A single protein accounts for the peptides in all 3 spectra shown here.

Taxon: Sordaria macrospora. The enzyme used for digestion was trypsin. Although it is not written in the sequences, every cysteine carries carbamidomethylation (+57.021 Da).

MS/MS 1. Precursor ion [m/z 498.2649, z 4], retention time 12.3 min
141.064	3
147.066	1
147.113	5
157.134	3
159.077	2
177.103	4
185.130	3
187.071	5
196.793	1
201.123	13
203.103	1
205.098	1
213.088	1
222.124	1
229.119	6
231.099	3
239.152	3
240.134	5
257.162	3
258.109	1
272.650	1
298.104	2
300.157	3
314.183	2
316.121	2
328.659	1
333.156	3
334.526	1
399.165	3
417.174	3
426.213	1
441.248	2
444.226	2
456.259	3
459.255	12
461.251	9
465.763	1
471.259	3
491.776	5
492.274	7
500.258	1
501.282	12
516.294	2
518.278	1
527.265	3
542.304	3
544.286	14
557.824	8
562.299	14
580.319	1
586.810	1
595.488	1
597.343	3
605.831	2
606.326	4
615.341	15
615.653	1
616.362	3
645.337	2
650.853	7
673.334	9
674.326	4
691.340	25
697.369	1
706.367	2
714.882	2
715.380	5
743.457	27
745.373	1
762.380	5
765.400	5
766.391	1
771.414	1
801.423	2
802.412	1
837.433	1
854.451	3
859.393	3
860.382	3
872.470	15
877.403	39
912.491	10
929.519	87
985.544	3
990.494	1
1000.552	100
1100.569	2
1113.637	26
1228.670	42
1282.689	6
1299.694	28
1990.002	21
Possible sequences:
1. KQGFTEADLAGEKRPGGTK (confidence 99%)
Ion assignments: 147.113 (y1), 157.134 (int LA-CO), 159.077 (int GT), 177.103 (int GF-CO), 185.130 (int LA), 187.071 (int AD), 201.123 (int DL-CO), 203.103 (int TE-CO), 205.098 (int GF), 213.088 (int TE-H2O), 222.124 (b4-H2O 2+), 229.119 (int DL), 231.099 (int TE), 239.152 (b2-H2O), 240.134 (b2-NH3), 257.162 (b2), 258.109 (int AGE), 272.650 (b5-H2O 2+), 300.157 (int ADL), 314.183 (b3), 333.156 (int QGF), 441.248 (y5-H2O), 444.226 (b4-NH3), 456.259 (y9-H2O 2+), 459.255 (y5), 461.251 (b4), 491.776 (y10-H2O 2+), 492.274 (y10-NH3 2+), 544.286 (b5-H2O), 562.299 (b5), 597.343 (y6-H2O), 605.831 (y12-H2O 2+), 606.326 (y12-NH3 2+), 673.334 (b6-H2O), 674.326 (b6-NH3), 691.340 (b6), 706.367 (y14-NH3 2+), 714.882 (y14 2+), 743.457 (y7), 762.380 (b7), 765.400 (y15 2+), 766.391 (b14 2+), 859.393 (b8-H2O), 860.382 (b8-NH3), 877.403 (b8), 912.491 (y9-NH3), 929.519 (y9), 990.494 (b9), 1000.552 (y10), 1113.637 (y11), 1228.670 (y12), 1282.689 (y13-NH3), 1299.694 (y13)

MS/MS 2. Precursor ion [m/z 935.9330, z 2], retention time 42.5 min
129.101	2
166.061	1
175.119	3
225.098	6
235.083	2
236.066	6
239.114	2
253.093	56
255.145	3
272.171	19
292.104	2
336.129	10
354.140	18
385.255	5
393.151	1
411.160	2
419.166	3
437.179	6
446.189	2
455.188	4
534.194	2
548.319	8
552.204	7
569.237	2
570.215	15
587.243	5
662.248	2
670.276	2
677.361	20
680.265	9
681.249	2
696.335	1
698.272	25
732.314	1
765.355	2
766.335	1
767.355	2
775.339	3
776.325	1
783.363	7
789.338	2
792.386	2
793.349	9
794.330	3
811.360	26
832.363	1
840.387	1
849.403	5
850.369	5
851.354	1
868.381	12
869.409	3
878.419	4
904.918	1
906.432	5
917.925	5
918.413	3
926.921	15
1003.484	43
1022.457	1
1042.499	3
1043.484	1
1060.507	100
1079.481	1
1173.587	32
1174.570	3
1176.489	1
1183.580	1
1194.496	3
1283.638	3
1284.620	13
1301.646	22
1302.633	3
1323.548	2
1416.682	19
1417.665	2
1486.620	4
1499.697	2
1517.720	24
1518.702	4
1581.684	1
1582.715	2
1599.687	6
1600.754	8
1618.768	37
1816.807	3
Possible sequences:
1. DHTTDQLGPGGDEYLPR (confidence 99%)
Ion assignments: 175.119 (y1), 225.098 (a2), 235.083 (b2-H2O), 239.114 (int HT), 253.093 (b2), 255.145 (y2-NH3), 272.171 (y2), 336.129 (b3-H2O), 354.140 (b3), 385.255 (y3), 437.179 (b4-H2O), 446.189 (int TTDQ), 455.188 (b4), 548.319 (y4), 552.204 (b5-H2O), 570.215 (b5), 670.276 (a6), 677.361 (y5), 680.265 (b6-H2O), 681.249 (b6-NH3), 698.272 (b6), 783.363 (a7), 792.386 (y6), 793.349 (b7-H2O), 794.330 (b7-NH3), 811.360 (b7), 840.387 (a8), 849.403 (y7), 850.369 (b8-H2O), 851.354 (b8-NH3), 868.381 (b8), 869.409 (y16-H2O 2+), 878.419 (y16 2+), 906.432 (y8), 926.921 (prec-H2O 2+), 1003.484 (y9), 1022.457 (b10), 1042.499 (y10-H2O), 1043.484 (y10-NH3), 1060.507 (y10), 1079.481 (b11), 1173.587 (y11), 1176.489 (b12-H2O), 1194.496 (b12), 1283.638 (y12-H2O), 1284.620 (y12-NH3), 1301.646 (y12), 1323.548 (b13), 1416.682 (y13), 1486.620 (b14), 1517.720 (y14), 1581.684 (b15-H2O), 1599.687 (b15), 1600.754 (y15-H2O), 1618.768 (y15)

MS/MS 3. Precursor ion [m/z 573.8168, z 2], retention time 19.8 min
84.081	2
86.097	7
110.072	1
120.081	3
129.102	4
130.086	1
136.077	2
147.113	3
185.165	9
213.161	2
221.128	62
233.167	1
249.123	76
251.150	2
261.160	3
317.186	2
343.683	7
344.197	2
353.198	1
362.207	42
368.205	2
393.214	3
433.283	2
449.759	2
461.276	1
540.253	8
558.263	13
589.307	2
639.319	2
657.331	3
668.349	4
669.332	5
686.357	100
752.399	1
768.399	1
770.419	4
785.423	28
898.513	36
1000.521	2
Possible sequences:
1. TFLVPNRGDK (confidence 99%)
Ion assignments: 84.081 (imm(K-NH3)), 86.097 (imm(L/I)), 120.081 (imm(F)), 129.102 (y1-H2O), 130.086 (y1-NH3), 147.113 (y1), 185.165 (int LV-CO), 213.161 (int LV), 221.128 (a2), 233.167 (int FL-CO), 249.123 (b2), 261.160 (int FL), 343.683 (y6 2+), 344.197 (b3-H2O), 362.207 (b3), 368.205 (int PNR), 393.214 (y7 2+), 433.283 (a4), 449.759 (y8 2+), 461.276 (b4), 540.253 (int PNRGD), 589.307 (y5), 668.349 (y6-H2O), 669.332 (y6-NH3), 686.357 (y6), 768.399 (y7-NH3), 785.423 (y7), 898.513 (y8), 1000.521 (b9)

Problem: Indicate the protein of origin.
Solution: RSC complex subunit Rsc7 (SMACR_02795, A0A8S9A1W3).

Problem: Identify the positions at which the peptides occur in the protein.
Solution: DHTTDQLGPGGDEYLPR (146-162), TFLVPNRGDK (188-197), KQGFTEADLAGEKRPGGTK (286-304).

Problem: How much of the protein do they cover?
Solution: 46 of 648 residues (7%).